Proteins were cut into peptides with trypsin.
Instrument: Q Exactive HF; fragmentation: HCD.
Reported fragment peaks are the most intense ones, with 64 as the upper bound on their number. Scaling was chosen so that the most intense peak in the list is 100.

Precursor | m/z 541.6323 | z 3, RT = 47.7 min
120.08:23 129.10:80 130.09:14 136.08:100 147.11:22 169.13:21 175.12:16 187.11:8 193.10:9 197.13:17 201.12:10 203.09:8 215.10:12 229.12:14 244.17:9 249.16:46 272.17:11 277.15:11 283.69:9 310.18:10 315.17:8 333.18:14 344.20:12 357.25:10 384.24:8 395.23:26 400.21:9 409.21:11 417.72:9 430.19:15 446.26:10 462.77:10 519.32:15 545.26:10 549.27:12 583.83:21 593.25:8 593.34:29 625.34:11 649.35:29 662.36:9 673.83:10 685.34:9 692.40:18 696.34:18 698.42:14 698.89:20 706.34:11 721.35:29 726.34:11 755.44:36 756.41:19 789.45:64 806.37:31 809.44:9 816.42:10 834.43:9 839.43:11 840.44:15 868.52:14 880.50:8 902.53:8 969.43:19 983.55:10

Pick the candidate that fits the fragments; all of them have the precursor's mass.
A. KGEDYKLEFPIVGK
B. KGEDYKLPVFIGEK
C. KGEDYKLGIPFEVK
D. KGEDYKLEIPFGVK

B, that is, KGEDYKLPVFIGEK. b and y ions matched to peaks: 10 for A, 14 for B, 11 for C and 10 for D.

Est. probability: 99%
Assignments: 120.08 (imm. F), 129.10 (y1-H2O), 130.09 (y1-NH3), 136.08 (imm. Y), 147.11 (y1), 315.17 (b3), 333.18 (y3), 344.20 (int. PVF), 395.23 (y7^2), 409.21 (b7-NH3^2), 417.72 (b7^2), 430.19 (b4), 446.26 (y4), 593.25 (b5), 593.34 (y5), 692.40 (y6), 721.35 (b6), 789.45 (y7), 816.42 (b7-H2O), 834.43 (b7), 902.53 (y8)